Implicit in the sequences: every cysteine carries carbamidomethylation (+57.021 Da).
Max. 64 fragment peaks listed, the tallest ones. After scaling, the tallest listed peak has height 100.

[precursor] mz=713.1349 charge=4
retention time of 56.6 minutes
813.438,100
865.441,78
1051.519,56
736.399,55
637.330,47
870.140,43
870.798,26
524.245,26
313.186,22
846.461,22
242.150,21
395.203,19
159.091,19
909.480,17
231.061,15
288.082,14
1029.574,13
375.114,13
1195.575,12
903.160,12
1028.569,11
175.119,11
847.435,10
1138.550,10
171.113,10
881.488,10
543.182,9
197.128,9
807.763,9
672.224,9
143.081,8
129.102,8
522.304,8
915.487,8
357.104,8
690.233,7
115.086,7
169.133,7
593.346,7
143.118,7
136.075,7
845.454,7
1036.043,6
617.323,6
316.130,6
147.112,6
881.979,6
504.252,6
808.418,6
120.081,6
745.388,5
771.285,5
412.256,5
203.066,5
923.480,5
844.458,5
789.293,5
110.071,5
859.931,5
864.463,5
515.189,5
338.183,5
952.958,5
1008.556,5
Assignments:
175.12 → y1 +R
338.18 → y2 +Y
522.30 → y4 +AL
593.35 → y5 +A
881.49 → y16++
1036.04 → y19++ +PPD
813.44 → y22+++ +PNR
846.46 → y23+++ +V
870.14 → y24+++ +A
903.16 → y25+++ +V
143.08 → b2 +AA
242.15 → b3 +V
313.19 → b4 +A
412.26 → b5 +V
115.09 → a2
136.08 → Y immonium
Proposed peptides:
* AAVAVPNRPPDAVLRDATSLNQAALYR	0.90
PTMs: none; Chemical formula: C124H205N39O38; Precursor error: -7.1 ppm; Bond coverage: 10 of 26; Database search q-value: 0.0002; Protein match: Peroxisomal multifunctional enzyme type 2 (Hsd17b4, P51660); Location: 479-505; Precursor neutral mass: 2848.510 Da
Probable second peptide in the scan: DDGSWEVIEGYR [z=2] - b2 231.06, b3 288.08, b4 375.11, y3 395.20, y4 524.25, y5 637.33, b6 690.23, y6 736.40, y7 865.44, y8 1051.52, y9 1138.55, y10 1195.58

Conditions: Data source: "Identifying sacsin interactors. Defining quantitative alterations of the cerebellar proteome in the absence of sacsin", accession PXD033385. Species listed for the study: Homo sapiens and Mus musculus. Conditions of this sample: strain: C57BL/6; material: cerebellum; genotype: Sacs knockout; extract: whole tissue lysate (8 M urea); method: Orbitrap Exploris 480. Digestion of the proteins employed trypsin. Fragmentation was done with HCD.